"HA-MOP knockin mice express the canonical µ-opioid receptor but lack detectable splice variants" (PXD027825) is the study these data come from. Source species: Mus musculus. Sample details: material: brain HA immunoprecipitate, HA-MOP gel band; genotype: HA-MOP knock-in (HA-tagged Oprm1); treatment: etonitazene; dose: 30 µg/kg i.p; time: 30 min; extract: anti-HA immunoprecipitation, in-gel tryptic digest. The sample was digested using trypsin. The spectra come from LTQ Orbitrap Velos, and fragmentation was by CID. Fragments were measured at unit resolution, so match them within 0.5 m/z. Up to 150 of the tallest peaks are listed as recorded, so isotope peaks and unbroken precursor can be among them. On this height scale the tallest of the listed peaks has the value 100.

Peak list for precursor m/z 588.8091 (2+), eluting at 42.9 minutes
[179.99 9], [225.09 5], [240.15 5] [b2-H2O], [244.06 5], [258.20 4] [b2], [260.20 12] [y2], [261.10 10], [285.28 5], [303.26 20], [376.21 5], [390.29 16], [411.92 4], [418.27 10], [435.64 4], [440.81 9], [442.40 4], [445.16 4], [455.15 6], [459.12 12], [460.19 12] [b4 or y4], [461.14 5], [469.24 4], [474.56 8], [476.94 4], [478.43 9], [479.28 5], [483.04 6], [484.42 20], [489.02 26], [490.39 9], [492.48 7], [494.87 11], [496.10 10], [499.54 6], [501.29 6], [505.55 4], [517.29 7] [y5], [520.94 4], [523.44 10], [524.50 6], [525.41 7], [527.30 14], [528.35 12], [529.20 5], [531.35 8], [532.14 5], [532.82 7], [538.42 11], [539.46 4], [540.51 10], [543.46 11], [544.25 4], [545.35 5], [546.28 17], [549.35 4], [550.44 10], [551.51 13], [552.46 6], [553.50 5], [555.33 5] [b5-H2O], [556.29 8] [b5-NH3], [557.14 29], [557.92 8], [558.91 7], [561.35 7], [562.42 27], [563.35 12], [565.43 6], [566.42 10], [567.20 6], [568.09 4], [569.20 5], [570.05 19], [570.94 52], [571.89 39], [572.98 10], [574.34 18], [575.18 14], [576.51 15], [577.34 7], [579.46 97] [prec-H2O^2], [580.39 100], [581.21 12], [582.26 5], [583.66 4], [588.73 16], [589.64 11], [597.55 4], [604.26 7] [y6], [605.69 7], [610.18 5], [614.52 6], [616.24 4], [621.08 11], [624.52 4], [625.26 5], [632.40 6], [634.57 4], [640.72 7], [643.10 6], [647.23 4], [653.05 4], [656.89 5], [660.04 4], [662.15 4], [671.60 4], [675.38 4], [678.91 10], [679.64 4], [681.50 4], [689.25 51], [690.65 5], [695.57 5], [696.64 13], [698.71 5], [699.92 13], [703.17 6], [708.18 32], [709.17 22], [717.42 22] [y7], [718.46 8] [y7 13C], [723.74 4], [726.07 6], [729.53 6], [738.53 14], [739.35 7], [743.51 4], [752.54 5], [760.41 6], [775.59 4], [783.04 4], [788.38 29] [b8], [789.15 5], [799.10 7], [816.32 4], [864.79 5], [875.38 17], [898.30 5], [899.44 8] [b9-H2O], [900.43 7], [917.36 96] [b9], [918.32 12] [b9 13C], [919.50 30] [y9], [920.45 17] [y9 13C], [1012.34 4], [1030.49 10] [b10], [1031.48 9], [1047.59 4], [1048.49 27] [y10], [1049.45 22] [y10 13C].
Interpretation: KESDLSGAQ[+0.9840]IK
Match confidence: 0.98
Modified residues: deamidation on Q9
Chemical formula: C49H85N13O20
Calculated mass: 1175.6034 Da
Error: +0.2 ppm
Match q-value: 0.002
Protein: Lamin-B1 (Lmnb1, P14733)